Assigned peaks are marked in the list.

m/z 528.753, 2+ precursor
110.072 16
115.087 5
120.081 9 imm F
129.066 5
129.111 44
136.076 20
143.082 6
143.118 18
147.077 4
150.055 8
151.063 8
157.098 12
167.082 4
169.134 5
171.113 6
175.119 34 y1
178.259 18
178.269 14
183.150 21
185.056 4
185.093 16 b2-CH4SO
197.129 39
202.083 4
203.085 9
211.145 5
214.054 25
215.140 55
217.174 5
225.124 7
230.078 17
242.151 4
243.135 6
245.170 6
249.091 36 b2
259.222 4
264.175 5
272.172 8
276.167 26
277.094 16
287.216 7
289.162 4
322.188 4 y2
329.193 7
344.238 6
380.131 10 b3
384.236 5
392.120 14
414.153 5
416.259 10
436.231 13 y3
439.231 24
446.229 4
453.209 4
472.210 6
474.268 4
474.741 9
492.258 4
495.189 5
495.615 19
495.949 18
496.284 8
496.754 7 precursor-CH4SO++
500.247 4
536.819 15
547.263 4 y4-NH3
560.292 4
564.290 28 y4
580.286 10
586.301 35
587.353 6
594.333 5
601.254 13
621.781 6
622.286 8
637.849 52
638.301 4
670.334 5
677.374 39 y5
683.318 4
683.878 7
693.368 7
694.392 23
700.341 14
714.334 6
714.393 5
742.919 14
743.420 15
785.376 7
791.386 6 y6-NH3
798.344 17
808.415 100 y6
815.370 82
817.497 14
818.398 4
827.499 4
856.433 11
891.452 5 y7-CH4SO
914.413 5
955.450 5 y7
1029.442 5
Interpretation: TM(+15.99)MLQNFR
Match probability: 99%
Not ruled out: none
PTMs: oxidation on M2
Formula: C44H73N13O13S2
Share of listed intensity explained: 23%
Bond coverage: 7 of 7
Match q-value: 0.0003
From protein: DEAD-box ATP-dependent RNA helicase RhpA (rhlE1, Q2K7Z1)
Position in protein: 308-315
Stretches of unproven order: none

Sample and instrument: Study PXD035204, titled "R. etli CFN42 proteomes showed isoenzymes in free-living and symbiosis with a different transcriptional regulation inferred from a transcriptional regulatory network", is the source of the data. The sample is from Rhizobium etli CFN 42. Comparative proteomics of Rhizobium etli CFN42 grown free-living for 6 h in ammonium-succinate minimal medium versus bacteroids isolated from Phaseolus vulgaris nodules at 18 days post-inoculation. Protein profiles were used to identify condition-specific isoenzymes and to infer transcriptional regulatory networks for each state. Recorded for this sample: strain: CFN42; material: free-living cells; setting: free-living culture; time: 6 h growth; medium: minimal medium with ammonium chloride and succinate. Digestion was done with trypsin. How were the spectra acquired? On LTQ, using HCD.